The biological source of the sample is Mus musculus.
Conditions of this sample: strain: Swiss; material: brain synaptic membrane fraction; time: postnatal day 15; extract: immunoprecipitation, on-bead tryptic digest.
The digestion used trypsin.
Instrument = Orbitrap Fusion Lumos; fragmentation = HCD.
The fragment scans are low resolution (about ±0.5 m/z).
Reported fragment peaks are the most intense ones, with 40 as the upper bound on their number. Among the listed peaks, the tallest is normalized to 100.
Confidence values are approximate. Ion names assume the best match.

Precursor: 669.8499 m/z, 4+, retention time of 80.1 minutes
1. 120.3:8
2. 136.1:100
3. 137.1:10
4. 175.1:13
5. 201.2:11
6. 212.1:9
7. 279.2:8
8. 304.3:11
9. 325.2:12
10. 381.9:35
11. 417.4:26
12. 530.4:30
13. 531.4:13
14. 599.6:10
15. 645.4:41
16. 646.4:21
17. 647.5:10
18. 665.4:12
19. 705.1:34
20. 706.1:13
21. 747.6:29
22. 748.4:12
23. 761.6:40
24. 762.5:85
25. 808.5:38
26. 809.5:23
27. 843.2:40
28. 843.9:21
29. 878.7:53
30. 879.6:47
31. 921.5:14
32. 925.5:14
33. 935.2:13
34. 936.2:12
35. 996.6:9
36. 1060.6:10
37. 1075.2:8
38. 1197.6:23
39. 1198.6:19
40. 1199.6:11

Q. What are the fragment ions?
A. y1 +R = 175.1 | y2 +E = 304.3 | y3 +I = 417.4 | y4 +L = 530.4 | y5 +D = 645.4 | y6 +Y = 808.5 | y7 +I = 921.5 | b2 +AE = 201.2 | b9 = 1060.6 | b10 +H = 1197.6 | b10++ = 599.6 | b12++ +PN = 705.1 | b13++ +I = 761.6 | b14++ +Y = 843.2 | b15++ +A = 878.7 | b16++ +I = 935.2 | p-H2O++++ = 665.4 | imm F = 120.3 | imm Y = 136.1 | y4 M+1 = 531.4 | y5 M+1 = 646.4 | y6 M+1 = 809.5 | b10 M+1 = 1198.6

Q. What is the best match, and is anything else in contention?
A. AEIQRFESVHPNIYAIYDLIER
Reliability: confident, 99%